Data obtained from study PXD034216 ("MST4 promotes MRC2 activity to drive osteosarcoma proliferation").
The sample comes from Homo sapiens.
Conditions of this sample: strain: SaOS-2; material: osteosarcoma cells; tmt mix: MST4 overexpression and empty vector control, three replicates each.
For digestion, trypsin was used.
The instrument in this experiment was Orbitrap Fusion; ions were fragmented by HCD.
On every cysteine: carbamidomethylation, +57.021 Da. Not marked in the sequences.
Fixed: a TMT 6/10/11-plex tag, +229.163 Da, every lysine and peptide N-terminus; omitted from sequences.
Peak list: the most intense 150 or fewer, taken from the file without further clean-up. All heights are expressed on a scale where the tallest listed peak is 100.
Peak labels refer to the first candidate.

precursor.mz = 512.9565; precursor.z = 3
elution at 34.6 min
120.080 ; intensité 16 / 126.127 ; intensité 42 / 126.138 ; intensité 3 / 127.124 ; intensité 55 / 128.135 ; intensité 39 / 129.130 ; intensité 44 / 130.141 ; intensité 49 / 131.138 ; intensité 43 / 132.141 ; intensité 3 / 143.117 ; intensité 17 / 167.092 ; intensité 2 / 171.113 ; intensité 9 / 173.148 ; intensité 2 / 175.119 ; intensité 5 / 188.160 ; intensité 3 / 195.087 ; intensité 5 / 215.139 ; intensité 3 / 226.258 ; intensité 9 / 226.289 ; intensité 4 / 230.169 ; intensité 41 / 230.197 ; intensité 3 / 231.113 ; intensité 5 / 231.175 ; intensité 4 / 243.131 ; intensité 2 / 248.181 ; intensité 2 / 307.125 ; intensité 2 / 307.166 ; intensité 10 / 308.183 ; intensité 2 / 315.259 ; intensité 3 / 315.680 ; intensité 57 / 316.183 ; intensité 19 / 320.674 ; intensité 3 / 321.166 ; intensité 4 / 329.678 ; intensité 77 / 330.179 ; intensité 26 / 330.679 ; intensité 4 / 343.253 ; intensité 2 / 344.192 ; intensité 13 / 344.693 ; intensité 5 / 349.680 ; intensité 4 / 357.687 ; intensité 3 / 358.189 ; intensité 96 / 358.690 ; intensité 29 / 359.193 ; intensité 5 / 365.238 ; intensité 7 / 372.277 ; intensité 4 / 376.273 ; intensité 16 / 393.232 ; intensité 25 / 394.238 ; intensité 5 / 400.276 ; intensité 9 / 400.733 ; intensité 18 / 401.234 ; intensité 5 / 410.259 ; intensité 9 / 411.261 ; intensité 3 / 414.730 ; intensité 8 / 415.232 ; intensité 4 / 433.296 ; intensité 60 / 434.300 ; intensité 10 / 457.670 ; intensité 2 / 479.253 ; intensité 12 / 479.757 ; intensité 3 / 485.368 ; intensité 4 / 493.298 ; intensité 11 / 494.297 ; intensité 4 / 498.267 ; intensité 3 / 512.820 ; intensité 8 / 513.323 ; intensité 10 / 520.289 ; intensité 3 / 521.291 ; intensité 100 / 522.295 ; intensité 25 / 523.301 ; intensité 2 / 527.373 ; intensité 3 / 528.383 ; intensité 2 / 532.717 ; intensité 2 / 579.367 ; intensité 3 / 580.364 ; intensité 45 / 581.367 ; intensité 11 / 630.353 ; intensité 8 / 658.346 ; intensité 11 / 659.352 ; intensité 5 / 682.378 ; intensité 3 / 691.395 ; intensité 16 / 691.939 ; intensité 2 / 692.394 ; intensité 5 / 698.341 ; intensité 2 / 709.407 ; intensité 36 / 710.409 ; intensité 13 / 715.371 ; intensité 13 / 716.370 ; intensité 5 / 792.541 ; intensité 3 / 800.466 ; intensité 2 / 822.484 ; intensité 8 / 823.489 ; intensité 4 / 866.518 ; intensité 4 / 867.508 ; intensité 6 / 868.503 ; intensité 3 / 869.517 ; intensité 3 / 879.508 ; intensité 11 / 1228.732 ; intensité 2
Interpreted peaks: 376.27 (y1) | 433.30 (y2) | 580.36 (y3) | 709.41 (y4) | 822.48 (y5) | 879.51 (y6) | 393.23 (b1) | 521.29 (b2) | 658.35 (b3) | 329.68 (b3++) | 715.37 (b4) | 358.19 (b4++) | 414.73 (b5++) | 479.25 (b6++) | 691.40 (y4-H2O) | 320.67 (b3-H2O++) | 321.17 (b3-NH3++) | 698.34 (b4-NH3) | 365.24 (a1) | 493.30 (a2) | 630.35 (a3) | 143.12 (internal GL-CO) | 167.09 (internal HG-CO) | 171.11 (internal GL) | 195.09 (internal HG) | 215.14 (internal LE-CO) | 243.13 (internal LE) | 120.08 (F immonium) | 230.17 (whole tag) | 126.13 (reporter ion) | 127.12 (reporter ion) | 128.14 (reporter ion) | 129.13 (reporter ion) | 130.14 (reporter ion) | 131.14 (reporter ion) | 132.14 (reporter ion 13C) | 231.18 (whole tag 13C) | 330.18 (b3++ 13C) | 330.68 (b3++ 13C2) | 358.69 (b4++ 13C) | 359.19 (b4++ 13C2) | 394.24 (b1 13C) | 415.23 (b5++ 13C) | 434.30 (y2 13C) | 479.76 (b6++ 13C) | 494.30 (a2 13C) | 522.30 (b2 13C) | 523.30 (b2 13C2) | 581.37 (y3 13C) | 659.35 (b3 13C) | 692.39 (y4-H2O 13C) | 710.41 (y4 13C) | 716.37 (b4 13C) | 823.49 (y5 13C)
Likeliest peptide: YQHGLEFGK (very strong, 99%)
Theoretical neutral mass: 1535.8502 Da
Precursor error: -1.6 ppm
Intensity explained: 80%
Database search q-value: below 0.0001
Source protein: N-alpha-acetyltransferase 25, NatB auxiliary subunit (NAA25, Q14CX7)
Protein's organism: Homo sapiens
Order taken from the database: none